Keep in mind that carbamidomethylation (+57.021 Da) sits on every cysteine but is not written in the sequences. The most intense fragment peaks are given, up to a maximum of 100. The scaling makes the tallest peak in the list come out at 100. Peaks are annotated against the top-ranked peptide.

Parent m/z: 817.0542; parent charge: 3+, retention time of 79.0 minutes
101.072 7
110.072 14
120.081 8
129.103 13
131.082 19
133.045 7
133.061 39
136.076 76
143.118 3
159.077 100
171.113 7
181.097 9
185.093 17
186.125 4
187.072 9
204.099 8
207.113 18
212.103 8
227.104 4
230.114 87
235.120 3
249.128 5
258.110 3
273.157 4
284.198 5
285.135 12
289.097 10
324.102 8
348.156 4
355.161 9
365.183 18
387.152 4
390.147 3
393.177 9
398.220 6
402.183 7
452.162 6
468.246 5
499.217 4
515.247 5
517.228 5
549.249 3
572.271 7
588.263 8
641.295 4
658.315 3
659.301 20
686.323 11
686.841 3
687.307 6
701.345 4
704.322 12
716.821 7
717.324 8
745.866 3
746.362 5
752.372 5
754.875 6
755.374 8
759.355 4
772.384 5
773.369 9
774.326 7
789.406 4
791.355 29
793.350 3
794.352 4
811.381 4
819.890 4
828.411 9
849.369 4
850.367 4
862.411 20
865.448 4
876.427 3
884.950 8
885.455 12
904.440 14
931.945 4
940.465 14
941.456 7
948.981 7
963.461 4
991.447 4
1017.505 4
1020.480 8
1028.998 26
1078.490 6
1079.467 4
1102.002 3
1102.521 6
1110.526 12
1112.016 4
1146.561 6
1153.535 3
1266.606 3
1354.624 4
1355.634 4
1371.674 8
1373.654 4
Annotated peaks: 133.061 y1; 204.099 y2; 704.322 y7; 791.355 y8; 904.440 y9; 1371.674 y13; 754.875 y14^2; 828.411 y15^2; 884.950 y16^2; 948.981 y17^2; 1028.998 y18^2; 1110.526 y19^2; 159.077 b2; 230.114 b3; 393.177 b4; 794.352 b7; 1078.490 b9; 588.263 b10^2; 716.821 b12^2; 773.369 b13^2; 187.072 y2-NH3; 258.110 y3-NH3; 774.326 y8-NH3; 745.866 y14-H2O^2; 746.362 y14-NH3^2; 819.890 y15-NH3^2; 876.427 y16-NH3^2; 940.465 y17-NH3^2; 1020.480 y18-NH3^2; 1102.002 y19-NH3^2; 212.103 b3-H2O; 131.082 a2; 365.183 a4; 811.381 p-NH3^3; 186.125 internal GK; 227.104 internal PE; 235.120 internal HP; 273.157 internal SGK; 285.135 internal FH; 289.097 internal CQ; 324.102 internal YC; 355.161 internal PEQ; 387.152 internal EDAA; 398.220 internal LFH; 402.183 internal CQL; 452.162 internal YCQ; 468.246 internal PEQL; 549.249 internal CQLF; 101.072 imm Q; 110.072 imm H; 120.081 imm F; 133.045 imm C(cam); 136.076 imm Y; 717.324 b12^2 isotope; 755.374 y14^2 isotope; 885.455 y16^2 isotope
Candidates, best first: {"TGAYCQLFHPEQLISGKEDAAN": "99%"}
Molecular formula: C106H161N29O36S | Monoisotopic mass: 2448.1380 Da | Bond coverage: 15 of 21 | Protein's organism: Marchantia polymorpha | Neutral mass: 2448.141 Da | Termini: one end was not made by the enzyme | Stretches of unproven order: T1-G2, E11-Q12, G16-A20

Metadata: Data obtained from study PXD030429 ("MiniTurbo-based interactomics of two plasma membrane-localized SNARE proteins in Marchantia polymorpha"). Organism: Marchantia polymorpha. The study sets up miniTurbo-based proximity biotin labelling in the liverwort Marchantia polymorpha, using the plasma membrane SNARE proteins MpSYP12A and MpSYP13B as baits. Streptavidin pulldowns are compared with a Myc co-immunoprecipitation approach to identify candidate interactors of each SNARE. The peptides come from proteins digested with trypsin. The measurements used Q Exactive as the mass spectrometer and HCD for fragmentation.